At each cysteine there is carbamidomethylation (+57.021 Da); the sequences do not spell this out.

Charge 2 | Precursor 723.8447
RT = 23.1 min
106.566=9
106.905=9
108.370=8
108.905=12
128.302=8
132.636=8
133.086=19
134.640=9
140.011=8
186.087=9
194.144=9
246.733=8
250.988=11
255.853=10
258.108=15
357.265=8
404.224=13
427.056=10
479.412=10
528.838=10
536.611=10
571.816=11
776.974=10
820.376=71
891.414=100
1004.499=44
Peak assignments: {"y4": 404.224, "y8": 820.376, "y9 +A": 891.414, "y10 +L": 1004.499, "b2 +AN": 186.087, "int(EQ)": 258.108}
Ranked matches: {"ANEQLASAEETAGR": 0.90}
Elemental formula: C57H95N19O25
Calculated mass: 1445.6746 Da
Bonds covered: 5 of 13
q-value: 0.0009
Source protein: Dehydrogenase, related to short-chain alcohol dehydrogenases (H16_A1168, Q0KCG2)
Organism: Cupriavidus necator
Neutral mass: 1445.675 Da
Order not shown by the fragments: A1-N2, E3-Q4, S7-E10, T11-R14

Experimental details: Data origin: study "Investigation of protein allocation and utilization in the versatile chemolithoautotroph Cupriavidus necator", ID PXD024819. Organism of origin: Cupriavidus necator H16. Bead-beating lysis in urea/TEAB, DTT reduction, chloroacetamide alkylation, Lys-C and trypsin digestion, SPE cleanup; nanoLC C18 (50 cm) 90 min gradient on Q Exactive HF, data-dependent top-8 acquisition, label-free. Experimental condition: strain: H16 (DSM 428); genome: GCA_000009285.2; material: whole cells; setting: chemostat steady state; medium: minimal medium, ammonium limitation (fructose carbon source); dilution rate: 0.25 per hour. Enzymatic digestion was performed using trypsin. Fragmentation: HCD; instrument: Q Exactive HF.